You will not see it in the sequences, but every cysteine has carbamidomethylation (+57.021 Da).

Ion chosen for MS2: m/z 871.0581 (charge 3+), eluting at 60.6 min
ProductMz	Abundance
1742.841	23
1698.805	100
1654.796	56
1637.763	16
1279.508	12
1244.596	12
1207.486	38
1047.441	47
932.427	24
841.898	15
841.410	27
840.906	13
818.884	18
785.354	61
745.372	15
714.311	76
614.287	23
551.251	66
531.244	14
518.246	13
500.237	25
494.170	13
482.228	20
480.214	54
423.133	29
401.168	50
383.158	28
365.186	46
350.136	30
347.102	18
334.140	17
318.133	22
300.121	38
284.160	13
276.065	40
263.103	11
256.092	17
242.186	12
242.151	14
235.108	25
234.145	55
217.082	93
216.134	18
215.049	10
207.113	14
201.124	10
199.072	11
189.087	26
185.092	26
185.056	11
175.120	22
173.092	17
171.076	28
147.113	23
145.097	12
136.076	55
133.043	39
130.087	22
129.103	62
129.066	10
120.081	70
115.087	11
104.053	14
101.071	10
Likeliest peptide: TDTTVLKDATDTAACDFAYADMSK (confidence 0.99)
Modified residues: only the fixed ones
Molecular formula: C109H171N27O43S2
Monoisotopic mass: 2610.1465 Da
Intensity explained: 70%
Bond coverage: 13 of 23
Source protein: BIG2 domain-containing protein (HMPREF9195_01118, A0AA87TEW6)
Protein positions: 525-548
Marked peaks: imm(M) 104.05, imm(F) 120.08, y1-H2O 129.10, y1-NH3 130.09, imm(C(cam)) 133.04, imm(Y) 136.08, AT-CO internal 145.10, y1 147.11, AT internal 173.09, a2 189.09, b2-H2O 199.07, TV internal 201.12, AY-CO internal 207.11, y2-H2O 216.13, b2 217.08, y2 234.15, AY internal 235.11, LK internal 242.19, DF internal 263.10, CD internal 276.07, b3-H2O 300.12, b3 318.13, DFA internal 334.14, ACD internal 347.10, YAD internal 350.14, y3 365.19, b4-H2O 401.17, CDF internal 423.13, y4 480.21, ACDF internal 494.17, b5-H2O 500.24, b5 518.25, y5 551.25, y6 714.31, y7 785.35, y8 932.43, y9 1047.44, y10 1207.49, b12-H2O 1244.60

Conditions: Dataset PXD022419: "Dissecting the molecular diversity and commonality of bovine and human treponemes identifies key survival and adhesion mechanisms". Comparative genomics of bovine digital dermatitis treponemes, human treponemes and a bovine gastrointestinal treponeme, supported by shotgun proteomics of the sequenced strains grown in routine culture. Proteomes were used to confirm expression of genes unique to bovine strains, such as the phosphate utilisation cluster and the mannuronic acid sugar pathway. Sample details: material: cell pellet. Proteins were cut into peptides with trypsin. The data come from Q Exactive.